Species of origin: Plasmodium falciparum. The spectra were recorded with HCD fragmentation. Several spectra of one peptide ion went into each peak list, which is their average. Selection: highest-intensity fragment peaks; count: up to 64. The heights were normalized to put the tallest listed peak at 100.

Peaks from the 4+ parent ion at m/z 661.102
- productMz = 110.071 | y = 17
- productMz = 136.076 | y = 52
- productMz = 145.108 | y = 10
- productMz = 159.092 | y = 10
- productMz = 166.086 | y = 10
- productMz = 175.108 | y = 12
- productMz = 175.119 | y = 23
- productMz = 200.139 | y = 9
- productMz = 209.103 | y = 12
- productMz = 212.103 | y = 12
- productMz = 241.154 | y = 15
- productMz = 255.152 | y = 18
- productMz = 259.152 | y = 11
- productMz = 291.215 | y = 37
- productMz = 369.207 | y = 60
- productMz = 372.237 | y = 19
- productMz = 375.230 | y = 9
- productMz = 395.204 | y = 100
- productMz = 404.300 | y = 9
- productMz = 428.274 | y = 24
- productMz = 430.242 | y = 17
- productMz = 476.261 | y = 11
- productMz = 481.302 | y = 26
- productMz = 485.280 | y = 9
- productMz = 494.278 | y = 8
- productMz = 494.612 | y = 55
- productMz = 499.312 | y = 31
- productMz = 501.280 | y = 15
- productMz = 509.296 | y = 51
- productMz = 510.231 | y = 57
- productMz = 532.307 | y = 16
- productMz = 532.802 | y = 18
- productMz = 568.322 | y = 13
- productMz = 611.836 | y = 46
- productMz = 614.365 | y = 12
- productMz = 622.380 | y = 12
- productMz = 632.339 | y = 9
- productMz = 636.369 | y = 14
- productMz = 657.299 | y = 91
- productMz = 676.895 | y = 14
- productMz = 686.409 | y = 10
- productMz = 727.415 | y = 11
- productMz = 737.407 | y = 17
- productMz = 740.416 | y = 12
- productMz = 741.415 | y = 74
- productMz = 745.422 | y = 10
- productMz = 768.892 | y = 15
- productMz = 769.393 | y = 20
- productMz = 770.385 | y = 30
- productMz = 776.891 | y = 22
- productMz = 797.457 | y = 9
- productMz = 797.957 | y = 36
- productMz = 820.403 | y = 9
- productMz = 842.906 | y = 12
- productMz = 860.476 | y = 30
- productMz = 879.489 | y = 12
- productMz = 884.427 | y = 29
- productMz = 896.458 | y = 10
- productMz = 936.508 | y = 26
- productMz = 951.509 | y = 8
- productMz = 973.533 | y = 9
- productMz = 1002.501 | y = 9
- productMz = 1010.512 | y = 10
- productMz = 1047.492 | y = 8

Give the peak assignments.
H immonium at 110.07; Y immonium at 136.08; cleaved tag at 145.11; y1 at 175.12; b3^2+ at 255.15; b1 at 259.15; b5^2+ at 369.21; b2 at 372.24; y3 at 395.20; a3 at 481.30; b10^3+ at 494.61; b3 at 509.30; y4 at 510.23; b11^3+ at 532.31; b4 at 622.38; int(TK[iTRAQ4plex]EE) at 632.34; y5 at 657.30; b9^2+ at 676.90; b5 at 737.41; b10^2+ at 741.42; y6 at 770.39; b11^2+ at 797.96; b12^2+ at 879.49; y7 at 884.43; y13^2+ at 896.46; b13^2+ at 936.51; y15^2+ at 1010.51; y8 at 1047.49

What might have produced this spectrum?
[iTRAQ4plex]-NLHIDITK[iTRAQ4plex]EEIYNLFDGYR - very high, 99%

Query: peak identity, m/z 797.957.
The ion b11^2+ accounts for m/z 797.957: the first 11 residues (NLHIDITKEEI), charge 2+.

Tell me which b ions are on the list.
b1, b2, b3, b4, b5, b9, b10, b11, b12 and b13.